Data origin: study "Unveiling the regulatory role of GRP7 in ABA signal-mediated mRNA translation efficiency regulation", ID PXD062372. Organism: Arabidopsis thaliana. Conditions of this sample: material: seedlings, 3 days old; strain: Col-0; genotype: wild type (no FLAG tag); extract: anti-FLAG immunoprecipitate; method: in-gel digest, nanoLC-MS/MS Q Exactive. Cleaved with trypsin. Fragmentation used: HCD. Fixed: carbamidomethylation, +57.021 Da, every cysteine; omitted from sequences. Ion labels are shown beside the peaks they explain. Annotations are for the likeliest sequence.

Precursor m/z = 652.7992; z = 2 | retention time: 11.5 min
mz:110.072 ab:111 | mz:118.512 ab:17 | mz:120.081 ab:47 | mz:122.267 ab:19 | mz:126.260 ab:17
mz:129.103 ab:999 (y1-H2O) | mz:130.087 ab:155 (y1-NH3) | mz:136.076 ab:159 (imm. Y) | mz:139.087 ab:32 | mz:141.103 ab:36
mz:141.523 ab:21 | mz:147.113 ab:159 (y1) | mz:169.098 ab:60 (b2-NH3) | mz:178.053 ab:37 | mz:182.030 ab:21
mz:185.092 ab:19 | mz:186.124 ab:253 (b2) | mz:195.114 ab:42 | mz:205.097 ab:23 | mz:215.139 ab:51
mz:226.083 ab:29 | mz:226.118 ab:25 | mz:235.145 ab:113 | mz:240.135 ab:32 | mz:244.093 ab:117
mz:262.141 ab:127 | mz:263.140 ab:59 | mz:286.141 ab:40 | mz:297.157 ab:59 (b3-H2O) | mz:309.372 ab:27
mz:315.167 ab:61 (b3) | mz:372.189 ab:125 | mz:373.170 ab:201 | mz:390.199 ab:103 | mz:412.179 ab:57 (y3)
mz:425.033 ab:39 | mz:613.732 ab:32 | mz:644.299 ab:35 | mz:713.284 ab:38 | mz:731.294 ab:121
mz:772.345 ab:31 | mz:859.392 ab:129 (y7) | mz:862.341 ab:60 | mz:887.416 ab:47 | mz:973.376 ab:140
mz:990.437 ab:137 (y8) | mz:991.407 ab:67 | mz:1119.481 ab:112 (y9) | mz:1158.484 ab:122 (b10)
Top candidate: GKEMGQYVQDK with a sodium ion in place of a proton (+21.982 Da); the site is not settled - fairly high
From protein: Oleosin 20.3 kDa (OL2, Q42431)
Location: 158-168
Organism: Arabidopsis thaliana